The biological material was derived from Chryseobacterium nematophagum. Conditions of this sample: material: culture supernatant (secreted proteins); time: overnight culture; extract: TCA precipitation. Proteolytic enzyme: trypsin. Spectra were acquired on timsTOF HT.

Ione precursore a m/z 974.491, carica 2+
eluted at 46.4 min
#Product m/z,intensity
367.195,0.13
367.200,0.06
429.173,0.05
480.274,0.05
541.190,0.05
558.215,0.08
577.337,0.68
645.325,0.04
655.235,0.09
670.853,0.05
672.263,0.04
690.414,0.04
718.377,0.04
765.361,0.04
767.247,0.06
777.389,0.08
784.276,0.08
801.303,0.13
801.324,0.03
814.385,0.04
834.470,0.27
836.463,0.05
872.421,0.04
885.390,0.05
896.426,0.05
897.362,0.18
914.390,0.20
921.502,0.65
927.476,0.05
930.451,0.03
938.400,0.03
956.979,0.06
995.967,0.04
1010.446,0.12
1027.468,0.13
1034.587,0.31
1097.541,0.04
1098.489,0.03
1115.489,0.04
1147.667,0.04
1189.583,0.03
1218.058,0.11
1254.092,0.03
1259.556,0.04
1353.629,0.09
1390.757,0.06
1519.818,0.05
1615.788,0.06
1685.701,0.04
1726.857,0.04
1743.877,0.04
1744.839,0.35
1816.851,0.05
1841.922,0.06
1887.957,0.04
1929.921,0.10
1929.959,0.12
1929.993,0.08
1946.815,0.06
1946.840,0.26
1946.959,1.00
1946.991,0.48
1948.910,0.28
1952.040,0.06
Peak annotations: 367.200 y3 +YGK, 480.274 y4 +I, 577.337 y5 +P, 690.414 y6 +L, 834.470 y8 +GS, 921.502 y9 +S, 1034.587 y10 +I, 1147.667 y11 +L, 1390.757 y13 +NE, 1519.818 y14 +E, 429.173 b4, 558.215 b5 +E, 672.263 b6 +N, 801.303 b7 +E, 914.390 b8 +L, 1027.468 b9 +I, 1744.839 b16, 1743.877 y16-H2O, 930.451 y17-NH3^2, 541.190 b5-NH3, 655.235 b6-NH3, 784.276 b7-NH3, 897.362 b8-NH3, 1010.446 b9-NH3, 1353.629 b13-H2O, 1726.857 b16-H2O
Peptide: ADNQENELISGSLPIYGK
Confidence: likely, 65%
Other candidates: ADNQENELISGSLPLYGK - long shot, 35%
I/L variants: identical fragment masses.